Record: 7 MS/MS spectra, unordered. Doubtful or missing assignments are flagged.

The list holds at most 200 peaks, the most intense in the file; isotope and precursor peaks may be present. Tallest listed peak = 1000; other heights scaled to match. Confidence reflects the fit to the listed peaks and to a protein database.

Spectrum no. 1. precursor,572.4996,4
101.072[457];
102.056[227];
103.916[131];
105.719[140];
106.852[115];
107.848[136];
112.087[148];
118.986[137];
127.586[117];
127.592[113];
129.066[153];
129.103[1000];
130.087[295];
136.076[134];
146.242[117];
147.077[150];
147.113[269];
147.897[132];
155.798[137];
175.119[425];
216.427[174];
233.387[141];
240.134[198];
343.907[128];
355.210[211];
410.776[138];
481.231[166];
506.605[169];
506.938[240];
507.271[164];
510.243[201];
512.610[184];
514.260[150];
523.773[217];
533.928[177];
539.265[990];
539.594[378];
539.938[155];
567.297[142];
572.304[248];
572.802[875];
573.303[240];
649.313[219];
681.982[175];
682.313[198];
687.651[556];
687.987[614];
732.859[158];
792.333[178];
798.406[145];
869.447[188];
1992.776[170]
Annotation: -
Candidates: no peptide assigned

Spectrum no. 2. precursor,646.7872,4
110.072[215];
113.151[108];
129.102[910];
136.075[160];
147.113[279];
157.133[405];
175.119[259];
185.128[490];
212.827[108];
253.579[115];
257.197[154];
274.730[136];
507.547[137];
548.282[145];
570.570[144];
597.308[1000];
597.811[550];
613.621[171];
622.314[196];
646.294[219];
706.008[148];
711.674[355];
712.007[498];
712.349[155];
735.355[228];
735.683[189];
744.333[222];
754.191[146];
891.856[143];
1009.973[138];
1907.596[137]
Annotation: -
Candidates: unknown

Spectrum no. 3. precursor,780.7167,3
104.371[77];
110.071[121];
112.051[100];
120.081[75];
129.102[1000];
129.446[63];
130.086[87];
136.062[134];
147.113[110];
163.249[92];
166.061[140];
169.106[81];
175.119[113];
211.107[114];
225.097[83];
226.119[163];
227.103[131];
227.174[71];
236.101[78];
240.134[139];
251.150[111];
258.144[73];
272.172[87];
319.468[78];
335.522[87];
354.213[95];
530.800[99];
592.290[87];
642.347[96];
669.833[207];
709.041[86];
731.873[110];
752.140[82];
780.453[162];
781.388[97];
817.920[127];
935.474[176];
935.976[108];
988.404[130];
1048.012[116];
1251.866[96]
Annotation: -
Candidates: not identified

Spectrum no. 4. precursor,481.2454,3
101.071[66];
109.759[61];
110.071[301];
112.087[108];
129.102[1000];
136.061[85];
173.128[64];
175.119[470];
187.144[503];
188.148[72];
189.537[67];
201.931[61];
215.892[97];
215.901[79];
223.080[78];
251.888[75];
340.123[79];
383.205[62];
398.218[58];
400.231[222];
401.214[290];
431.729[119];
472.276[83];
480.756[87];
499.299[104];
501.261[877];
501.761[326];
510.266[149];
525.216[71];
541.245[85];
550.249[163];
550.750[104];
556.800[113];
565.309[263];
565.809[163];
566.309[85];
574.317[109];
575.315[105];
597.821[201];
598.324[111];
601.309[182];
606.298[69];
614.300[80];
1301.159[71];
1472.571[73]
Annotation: -
Candidates: unassigned

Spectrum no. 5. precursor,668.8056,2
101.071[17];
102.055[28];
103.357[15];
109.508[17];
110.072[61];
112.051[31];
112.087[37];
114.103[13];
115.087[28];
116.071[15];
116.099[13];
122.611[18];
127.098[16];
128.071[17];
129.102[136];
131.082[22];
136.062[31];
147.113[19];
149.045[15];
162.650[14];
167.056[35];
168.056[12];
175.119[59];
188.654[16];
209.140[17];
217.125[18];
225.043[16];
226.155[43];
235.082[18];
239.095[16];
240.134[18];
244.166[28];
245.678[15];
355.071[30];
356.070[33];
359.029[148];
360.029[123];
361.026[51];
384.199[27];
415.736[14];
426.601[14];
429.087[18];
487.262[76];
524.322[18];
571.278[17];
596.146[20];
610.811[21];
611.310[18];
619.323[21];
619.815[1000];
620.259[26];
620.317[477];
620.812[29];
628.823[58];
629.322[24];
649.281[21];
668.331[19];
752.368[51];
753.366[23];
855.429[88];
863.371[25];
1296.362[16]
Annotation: -
Candidates: not identified

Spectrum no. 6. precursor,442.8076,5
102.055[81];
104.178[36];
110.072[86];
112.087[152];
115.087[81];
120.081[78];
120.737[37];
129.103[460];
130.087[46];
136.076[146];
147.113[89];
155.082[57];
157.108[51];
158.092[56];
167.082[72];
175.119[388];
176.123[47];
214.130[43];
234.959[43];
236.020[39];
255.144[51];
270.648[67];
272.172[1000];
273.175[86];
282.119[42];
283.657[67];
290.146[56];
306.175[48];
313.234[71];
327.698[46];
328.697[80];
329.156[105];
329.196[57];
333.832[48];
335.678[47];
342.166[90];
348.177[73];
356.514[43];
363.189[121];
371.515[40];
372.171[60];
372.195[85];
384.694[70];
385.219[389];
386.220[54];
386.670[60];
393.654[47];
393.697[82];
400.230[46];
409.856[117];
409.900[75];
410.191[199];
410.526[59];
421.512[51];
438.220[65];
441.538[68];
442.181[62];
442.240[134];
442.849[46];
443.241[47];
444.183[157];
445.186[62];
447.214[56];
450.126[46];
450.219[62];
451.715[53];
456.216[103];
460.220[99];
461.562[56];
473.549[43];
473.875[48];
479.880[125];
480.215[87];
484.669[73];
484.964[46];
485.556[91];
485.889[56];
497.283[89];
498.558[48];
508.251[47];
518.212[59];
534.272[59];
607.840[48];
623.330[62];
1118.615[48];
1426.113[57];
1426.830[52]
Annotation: -
Candidates: unassigned

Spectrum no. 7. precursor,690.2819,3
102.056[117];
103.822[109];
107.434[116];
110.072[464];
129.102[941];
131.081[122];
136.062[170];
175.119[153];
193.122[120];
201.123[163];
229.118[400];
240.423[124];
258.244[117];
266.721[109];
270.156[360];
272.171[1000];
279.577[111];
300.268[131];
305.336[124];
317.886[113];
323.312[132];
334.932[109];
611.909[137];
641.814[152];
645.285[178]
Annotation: -
Candidates: no peptide assigned

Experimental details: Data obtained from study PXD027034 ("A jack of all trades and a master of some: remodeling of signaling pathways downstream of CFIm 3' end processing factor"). The sample was obtained from Homo sapiens. Instrument: Q Exactive HF.